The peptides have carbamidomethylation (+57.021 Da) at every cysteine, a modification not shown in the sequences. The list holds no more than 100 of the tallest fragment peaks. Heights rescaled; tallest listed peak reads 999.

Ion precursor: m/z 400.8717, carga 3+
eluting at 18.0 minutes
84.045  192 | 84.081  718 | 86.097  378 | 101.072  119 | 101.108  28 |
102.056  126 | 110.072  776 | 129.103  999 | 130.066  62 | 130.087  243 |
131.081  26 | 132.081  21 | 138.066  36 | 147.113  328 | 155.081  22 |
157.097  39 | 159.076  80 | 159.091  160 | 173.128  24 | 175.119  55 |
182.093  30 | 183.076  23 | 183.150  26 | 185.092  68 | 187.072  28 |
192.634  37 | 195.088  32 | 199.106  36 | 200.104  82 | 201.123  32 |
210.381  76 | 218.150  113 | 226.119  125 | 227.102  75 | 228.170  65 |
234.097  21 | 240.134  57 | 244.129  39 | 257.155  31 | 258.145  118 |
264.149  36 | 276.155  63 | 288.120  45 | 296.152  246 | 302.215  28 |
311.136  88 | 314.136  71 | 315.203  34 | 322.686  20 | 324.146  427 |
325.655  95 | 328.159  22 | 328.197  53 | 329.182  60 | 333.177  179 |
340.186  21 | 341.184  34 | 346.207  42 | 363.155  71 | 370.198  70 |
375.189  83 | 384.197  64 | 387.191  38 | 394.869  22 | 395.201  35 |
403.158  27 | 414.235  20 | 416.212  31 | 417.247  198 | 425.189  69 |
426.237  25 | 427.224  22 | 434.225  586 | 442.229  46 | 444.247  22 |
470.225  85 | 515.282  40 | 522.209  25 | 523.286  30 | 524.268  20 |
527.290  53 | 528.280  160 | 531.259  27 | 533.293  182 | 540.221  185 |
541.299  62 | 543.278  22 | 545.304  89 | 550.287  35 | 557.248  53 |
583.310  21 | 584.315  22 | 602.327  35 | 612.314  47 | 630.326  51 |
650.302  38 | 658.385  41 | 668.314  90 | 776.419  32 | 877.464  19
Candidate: HWTN[Deamidated]KVTGEK (very strong, 99%)
Chemical formula: C53H81N15O17
Monoisotopic mass: 1199.5935 Da
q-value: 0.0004
Stretches of unproven order: H1-W2
Assignments:
- 147.113: y1
- 276.155: y2
- 333.177: y3
- 434.225: y4
- 533.293: y5
- 776.419: y7
- 877.464: y8
- 324.146: b2
- 425.189: b3
- 540.221: b4
- 668.314: b5
- 384.197: b6++
- 129.103: y1-H2O
- 130.087: y1-NH3
- 258.145: y2-H2O
- 130.066: y2-NH3++
- 416.212: y4-H2O
- 515.282: y5-H2O
- 322.686: y6-NH3++
- 522.209: b4-H2O
- 650.302: b5-H2O
- 325.655: b5-H2O++
- 375.189: b6-H2O++
- 296.152: a2
- 394.869: precursor-H2O+++
- 395.201: precursor-NH3+++
- 131.081: int TG-CO
- 159.076: int TG
- 173.128: int VT-CO
- 187.072: int GE
- 201.123: int VT
- 228.170: int KV
- 244.129: int N[Deamidated]K
- 288.120: int TGE
- 403.158: int WTN[Deamidated]
- 444.247: int TN[Deamidated]KV
- 531.259: int WTN[Deamidated]K
- 84.045: Imm-E-H2O
- 84.081: Imm-K-NH3
- 101.108: Imm-K
- 102.056: Imm-E
- 110.072: Imm-H
- 159.091: Imm-W

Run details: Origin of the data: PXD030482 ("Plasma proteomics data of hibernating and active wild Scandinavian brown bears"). The biological source of the sample is Ursus arctos arctos. The sample: material: blood plasma (EDTA); extract: 50K MWCO filter permeate. Digestion protease: trypsin. Setup: Q Exactive HF, HCD.